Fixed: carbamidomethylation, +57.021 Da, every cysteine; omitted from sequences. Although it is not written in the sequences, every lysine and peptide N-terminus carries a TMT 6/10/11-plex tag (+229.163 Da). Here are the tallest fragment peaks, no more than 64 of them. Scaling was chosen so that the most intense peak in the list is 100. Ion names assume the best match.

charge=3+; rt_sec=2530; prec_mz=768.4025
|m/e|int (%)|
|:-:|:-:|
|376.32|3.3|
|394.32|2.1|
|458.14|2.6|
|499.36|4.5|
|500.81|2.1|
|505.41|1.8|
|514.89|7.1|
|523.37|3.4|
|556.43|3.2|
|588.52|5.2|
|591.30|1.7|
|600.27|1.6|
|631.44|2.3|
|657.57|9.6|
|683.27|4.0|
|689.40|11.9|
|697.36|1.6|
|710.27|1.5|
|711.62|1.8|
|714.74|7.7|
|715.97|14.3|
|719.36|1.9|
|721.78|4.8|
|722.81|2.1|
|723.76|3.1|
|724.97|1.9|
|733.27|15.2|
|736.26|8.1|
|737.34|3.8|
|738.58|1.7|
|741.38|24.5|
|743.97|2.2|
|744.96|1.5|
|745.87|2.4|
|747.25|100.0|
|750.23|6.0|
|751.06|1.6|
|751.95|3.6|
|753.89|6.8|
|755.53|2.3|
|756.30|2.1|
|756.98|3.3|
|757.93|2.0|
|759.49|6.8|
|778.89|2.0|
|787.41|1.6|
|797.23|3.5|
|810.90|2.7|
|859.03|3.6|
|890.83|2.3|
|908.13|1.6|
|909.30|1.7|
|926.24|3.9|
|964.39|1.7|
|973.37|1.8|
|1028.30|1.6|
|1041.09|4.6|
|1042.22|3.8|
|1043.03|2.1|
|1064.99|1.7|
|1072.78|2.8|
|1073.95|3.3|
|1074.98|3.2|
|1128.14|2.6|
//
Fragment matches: y1 +K = 376.32, y2 +F = 523.37, y3 +C = 683.27, y4 +N = 797.23, y5 +E = 926.24, b8^2+ = 689.40, b9^2+ +E = 753.89, b10^2+ +N = 810.90, b11^2+ +C = 890.83
Peptide call: KAEQLM(ox)SDENCFK (0.99)
Modifications: oxidation on M6
Explained intensity: 12%
Backbone bonds with an ion: 5 of 12
From protein: Paired amphipathic helix protein Sin3a (SIN3A, Q96ST3)
Protein positions: 1053-1065
Species: Homo sapiens

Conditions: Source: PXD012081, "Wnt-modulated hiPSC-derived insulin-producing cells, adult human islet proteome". Species: Homo sapiens. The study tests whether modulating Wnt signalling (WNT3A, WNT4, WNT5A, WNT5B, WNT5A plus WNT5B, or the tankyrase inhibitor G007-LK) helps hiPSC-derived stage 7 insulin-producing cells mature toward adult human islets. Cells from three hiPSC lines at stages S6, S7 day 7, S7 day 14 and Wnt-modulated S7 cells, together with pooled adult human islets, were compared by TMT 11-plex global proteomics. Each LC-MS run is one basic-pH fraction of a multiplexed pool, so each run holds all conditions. Cells and islets lysed, FASP digestion, TMT 11-plex labelling, offline basic pH reversed-phase fractionation into 12 fractions; nanoLC (Accucore C18, 2.5 h gradient) on Orbitrap Fusion with multi-notch SPS-MS3 quantification. The sample: run type: fraction series; material: hiPSC-derived pancreatic endocrine cells and adult pancreatic islets (mixed in TMT pool); extract: basic pH reversed-phase peptide fraction. The protease here was trypsin. MS/MS on Orbitrap Fusion, fragmentation by CID. Fragments were measured at unit resolution, so match them within 0.5 m/z.